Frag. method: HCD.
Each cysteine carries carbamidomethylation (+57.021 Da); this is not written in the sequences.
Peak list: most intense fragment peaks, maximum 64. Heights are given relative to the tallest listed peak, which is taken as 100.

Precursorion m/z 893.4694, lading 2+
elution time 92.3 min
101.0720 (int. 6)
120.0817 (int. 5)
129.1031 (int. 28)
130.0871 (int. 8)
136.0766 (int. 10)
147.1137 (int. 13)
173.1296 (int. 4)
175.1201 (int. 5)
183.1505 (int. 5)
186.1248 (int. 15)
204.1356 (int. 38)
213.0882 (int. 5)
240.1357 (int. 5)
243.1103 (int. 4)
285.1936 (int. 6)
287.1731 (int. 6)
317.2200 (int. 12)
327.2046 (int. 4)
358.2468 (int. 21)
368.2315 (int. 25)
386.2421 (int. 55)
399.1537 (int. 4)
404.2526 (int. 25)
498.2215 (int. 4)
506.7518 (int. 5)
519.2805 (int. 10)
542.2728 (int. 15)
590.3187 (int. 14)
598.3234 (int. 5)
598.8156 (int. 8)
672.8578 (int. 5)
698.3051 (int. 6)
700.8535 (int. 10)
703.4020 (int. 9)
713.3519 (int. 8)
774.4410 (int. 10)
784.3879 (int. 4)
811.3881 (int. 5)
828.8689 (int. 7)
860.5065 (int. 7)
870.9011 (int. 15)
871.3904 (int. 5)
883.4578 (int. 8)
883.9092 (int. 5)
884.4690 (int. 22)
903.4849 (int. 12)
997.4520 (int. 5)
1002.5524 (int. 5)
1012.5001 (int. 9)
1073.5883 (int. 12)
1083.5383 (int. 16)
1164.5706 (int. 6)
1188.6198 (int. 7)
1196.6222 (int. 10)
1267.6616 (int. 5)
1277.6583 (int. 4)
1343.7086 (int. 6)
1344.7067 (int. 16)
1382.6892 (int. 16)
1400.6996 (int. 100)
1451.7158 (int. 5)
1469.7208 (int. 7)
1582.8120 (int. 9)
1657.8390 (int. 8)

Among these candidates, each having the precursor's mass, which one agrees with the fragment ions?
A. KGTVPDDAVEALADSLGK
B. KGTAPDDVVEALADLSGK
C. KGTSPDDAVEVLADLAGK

A: KGTVPDDAVEALADSLGK. Totals of matched b and y ions: 32 for A, 23 for B and 6 for C.

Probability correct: 99%
Annotated peaks:
| m/z | ion |
|---|---|
| 147.1137 | y1 |
| 204.1356 | y2 |
| 317.2200 | y3 |
| 404.2526 | y4 |
| 519.2805 | y5 |
| 590.3187 | y6 |
| 703.4020 | y7 |
| 774.4410 | y8 |
| 903.4849 | y9 |
| 1002.5524 | y10 |
| 1073.5883 | y11 |
| 1188.6198 | y12 |
| 1400.6996 | y14 |
| 700.8535 | y14^2 |
| 1657.8390 | y17 |
| 186.1248 | b2 |
| 287.1731 | b3 |
| 386.2421 | b4 |
| 598.3234 | b6 |
| 713.3519 | b7 |
| 784.3879 | b8 |
| 883.4578 | b9 |
| 1012.5001 | b10 |
| 506.7518 | b10^2 |
| 1083.5383 | b11 |
| 542.2728 | b11^2 |
| 1196.6222 | b12 |
| 598.8156 | b12^2 |
| 1267.6616 | b13 |
| 1382.6892 | b14 |
| 1469.7208 | b15 |
| 1582.8120 | b16 |
| 129.1031 | y1-H2O |
| 130.0871 | y1-NH3 |
| 368.2315 | b4-H2O |
| 1451.7158 | b15-H2O |
| 358.2468 | a4 |
| 884.4690 | p-H2O^2 |
| 213.0882 | int(PD) |
| 399.1537 | int(PDDA) |
| 498.2215 | int(PDDAV) |